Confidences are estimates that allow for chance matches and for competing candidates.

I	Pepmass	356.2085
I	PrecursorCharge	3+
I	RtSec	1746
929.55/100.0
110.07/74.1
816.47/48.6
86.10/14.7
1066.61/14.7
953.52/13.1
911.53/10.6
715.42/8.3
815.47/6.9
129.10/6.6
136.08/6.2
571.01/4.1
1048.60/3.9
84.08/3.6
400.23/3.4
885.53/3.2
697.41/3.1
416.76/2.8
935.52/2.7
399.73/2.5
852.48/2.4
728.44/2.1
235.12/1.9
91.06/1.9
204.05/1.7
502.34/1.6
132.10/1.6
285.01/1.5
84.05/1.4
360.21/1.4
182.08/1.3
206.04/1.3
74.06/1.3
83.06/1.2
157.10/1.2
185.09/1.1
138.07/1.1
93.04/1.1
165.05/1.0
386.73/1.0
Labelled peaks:
- 132.10: y1
- 502.34: y4
- 416.76: y7^2
- 929.55: y8
- 235.12: b2
- 935.52: b8
- 728.44: y6-17
- 815.47: y7-17
- 911.53: y8-18
- 816.47: b7-18
- 1066.61: prec
- 157.10: int. PS-28
- 185.09: int. PS
- 697.41: int. PSSRLR
- 74.06: imm(T)
- 86.10: imm(L/I)
- 110.07: imm(H)
Proposed peptide: HPSSRLRTL (probable)
PTMs: none; Molecular formula: C45H79N17O13; Precursor mass error: -0.6 ppm; Source protein: Ribonuclease inhibitor (RNH1, P13489); Residues: 253-261; Organism: Homo sapiens

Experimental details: The sample was obtained from Homo sapiens. No protease was used to prepare these peptides. Spectra were acquired on orbitrap.